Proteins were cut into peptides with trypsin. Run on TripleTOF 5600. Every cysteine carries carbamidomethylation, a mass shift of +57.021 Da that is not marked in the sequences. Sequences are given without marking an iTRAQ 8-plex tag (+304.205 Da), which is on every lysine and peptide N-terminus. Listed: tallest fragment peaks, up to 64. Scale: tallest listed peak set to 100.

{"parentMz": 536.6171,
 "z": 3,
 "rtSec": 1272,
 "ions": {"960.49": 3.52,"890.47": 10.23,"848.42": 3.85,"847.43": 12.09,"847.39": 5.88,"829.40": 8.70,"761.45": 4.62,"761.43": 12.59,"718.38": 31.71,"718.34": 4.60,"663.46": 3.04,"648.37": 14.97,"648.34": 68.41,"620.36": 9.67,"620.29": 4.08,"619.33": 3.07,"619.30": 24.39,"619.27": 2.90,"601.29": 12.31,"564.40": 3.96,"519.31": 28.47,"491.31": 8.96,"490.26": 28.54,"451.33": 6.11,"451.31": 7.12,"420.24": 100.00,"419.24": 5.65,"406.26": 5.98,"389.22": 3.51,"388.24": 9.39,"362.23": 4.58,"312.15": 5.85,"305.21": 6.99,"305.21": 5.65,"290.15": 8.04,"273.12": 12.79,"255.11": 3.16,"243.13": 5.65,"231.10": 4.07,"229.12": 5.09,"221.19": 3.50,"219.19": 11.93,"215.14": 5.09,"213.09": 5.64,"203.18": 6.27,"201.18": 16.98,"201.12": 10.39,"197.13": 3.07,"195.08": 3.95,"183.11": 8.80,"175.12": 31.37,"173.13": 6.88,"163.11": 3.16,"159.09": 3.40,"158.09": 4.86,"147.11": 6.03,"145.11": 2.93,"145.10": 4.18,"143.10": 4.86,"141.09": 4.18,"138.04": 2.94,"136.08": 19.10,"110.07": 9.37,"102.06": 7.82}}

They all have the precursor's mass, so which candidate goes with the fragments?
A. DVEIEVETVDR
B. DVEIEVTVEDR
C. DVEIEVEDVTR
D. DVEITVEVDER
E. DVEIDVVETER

The answer is A.

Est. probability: 99%
Peak identities:
  175.12 y(1)
  290.15 y(2)
  389.22 y(3)
  490.26 y(4)
  619.30 y(5)
  718.38 y(6)
  847.43 y(7)
  960.49 y(8)
  420.24 b(1)
  519.31 b(2)
  648.34 b(3)
  761.43 b(4)
  890.47 b(5)
  158.09 y(1)-NH3
  273.12 y(2)-NH3
  601.29 y(5)-H2O
  829.40 y(7)-H2O
  491.31 a(2)
  620.36 a(3)
  173.13 internal-TV-CO
  183.11 internal-TV-H2O
  201.12 internal-TV
  213.09 internal-ET-H2O
  215.14 internal-EI-CO
  231.10 internal-ET
  243.13 internal-EI
  102.06 imm(E)